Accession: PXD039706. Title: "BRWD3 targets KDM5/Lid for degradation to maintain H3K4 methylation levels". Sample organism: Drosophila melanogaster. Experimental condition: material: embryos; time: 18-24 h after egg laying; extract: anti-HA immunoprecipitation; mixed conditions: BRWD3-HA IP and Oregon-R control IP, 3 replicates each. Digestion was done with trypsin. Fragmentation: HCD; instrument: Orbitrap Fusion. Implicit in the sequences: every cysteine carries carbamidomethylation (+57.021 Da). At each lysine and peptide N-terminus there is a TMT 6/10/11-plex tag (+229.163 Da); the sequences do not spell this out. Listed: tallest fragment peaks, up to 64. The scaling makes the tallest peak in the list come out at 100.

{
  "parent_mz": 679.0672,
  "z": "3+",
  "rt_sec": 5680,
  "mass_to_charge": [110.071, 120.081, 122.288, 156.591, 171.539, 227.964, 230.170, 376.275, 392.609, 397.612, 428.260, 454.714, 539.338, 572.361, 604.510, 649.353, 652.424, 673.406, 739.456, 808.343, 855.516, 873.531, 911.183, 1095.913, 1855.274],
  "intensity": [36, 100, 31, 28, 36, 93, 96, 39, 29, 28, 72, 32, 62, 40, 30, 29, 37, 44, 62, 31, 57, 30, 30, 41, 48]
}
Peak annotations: 376.275 y1 | 539.338 y2 | 652.424 y3 | 739.456 y4 | 572.361 b3 | 673.406 b4 | 873.531 b6 | 855.516 b6-H2O | 120.081 immonium F | 230.170 tag ion
Best hit: TIQTVTFLYSLYK
Probability: 0.99
Formula: C92[13C]8H157N17[15N]2O25
Monoisotopic mass: 2034.1807 Da
Precursor mass error: -0.5 ppm
Intensity explained: 49%
Residues whose order the peaks leave open: T1-Q3, V5-T6, F7-Y9